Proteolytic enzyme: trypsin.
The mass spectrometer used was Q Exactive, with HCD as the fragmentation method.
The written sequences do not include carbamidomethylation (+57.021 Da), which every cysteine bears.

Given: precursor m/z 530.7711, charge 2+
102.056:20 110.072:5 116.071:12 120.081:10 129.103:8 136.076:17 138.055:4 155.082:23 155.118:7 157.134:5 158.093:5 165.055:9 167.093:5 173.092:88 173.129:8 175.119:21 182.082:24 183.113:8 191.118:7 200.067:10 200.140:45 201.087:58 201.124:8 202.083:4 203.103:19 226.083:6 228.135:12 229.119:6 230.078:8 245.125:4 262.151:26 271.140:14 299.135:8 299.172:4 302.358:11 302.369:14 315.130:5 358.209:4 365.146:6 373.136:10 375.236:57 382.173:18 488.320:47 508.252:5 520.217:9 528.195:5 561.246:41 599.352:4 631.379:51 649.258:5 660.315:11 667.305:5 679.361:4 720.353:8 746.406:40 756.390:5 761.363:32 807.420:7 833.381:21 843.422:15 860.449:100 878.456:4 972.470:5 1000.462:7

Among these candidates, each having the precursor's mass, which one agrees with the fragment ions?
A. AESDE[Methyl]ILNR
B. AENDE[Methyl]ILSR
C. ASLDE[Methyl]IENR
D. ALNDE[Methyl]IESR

Answer: B

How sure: fairly confident
Annotated peaks: y7 (860.449) | a2 (173.092) | b2 (201.087) | y3 (375.236) | y5 (631.379) | y4 (488.320) | y6 (746.406) | y2 (262.151) | y1 (175.119) | imm. E (102.056) | y7-NH3 (843.422) | int(NDE[Methyl]) (373.136) | int(LS-CO) (173.129) | int(LS-H2O) (183.113) | int(ND) (230.078) | int(LS) (201.124) | y8-NH3 (972.470) | b3 (315.130) | y1-NH3 (158.093) | int(ND-CO) (202.083) | y3-NH3 (358.209) | y2-NH3 (245.125)